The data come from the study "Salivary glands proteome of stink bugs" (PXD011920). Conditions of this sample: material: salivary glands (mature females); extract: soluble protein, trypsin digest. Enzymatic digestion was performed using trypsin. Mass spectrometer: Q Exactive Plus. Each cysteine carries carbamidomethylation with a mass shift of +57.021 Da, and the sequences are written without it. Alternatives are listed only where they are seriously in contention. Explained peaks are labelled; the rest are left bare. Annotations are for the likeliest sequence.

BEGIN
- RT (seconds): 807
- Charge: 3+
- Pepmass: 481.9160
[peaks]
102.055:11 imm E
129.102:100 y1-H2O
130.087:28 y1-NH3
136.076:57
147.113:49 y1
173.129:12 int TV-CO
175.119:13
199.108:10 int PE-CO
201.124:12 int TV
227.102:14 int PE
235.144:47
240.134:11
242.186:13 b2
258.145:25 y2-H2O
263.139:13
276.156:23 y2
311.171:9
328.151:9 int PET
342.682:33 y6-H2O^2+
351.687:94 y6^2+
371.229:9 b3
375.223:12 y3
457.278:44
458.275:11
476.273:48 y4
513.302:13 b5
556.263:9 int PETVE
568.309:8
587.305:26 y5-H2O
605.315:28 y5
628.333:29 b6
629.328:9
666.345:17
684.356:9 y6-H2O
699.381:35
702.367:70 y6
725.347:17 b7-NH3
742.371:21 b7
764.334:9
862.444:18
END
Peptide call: LKEAADNPETVEK
Match confidence: secure
Monoisotopic mass: 1442.7253 Da; Precursor mass error: +0.6 ppm; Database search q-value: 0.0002